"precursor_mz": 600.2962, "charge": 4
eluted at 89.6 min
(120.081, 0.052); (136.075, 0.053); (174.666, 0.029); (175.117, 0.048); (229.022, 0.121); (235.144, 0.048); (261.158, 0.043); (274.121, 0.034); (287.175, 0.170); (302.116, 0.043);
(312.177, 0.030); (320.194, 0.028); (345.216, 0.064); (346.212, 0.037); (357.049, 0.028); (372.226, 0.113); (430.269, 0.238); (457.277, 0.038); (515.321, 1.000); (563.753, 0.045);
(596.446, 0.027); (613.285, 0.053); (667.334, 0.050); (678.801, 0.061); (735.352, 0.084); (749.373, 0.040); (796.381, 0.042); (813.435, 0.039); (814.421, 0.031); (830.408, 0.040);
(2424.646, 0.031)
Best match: LAGTLC[Carbamidomethyl]DVVIMVDSQEFHAHR, probability 0.90
Modified residues: carbamidomethylation on C6
Molecular formula: C103H164N30O32S2
Precursor error: -0.5 ppm
Explained intensity: 18%
Bond coverage: 9 of 20
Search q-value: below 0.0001
Neutral mass: 2397.156 Da
Labelled peaks: 175.117 = y1 | 312.177 = y2 | 667.334 = y5 | 796.381 = y6 | 563.753 = y9²⁺ | 613.285 = y10²⁺ | 678.801 = y11²⁺ | 735.352 = y12²⁺ | 830.408 = b8 | 120.081 = imm F

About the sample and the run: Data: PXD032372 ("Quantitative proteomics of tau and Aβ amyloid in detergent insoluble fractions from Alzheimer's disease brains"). Organism(s): Homo sapiens. Conditions of this sample: material: frontal cortex; clinical group: Alzheimer's disease. The protein sample was treated with trypsin for digestion. Measured on Orbitrap Eclipse (HCD).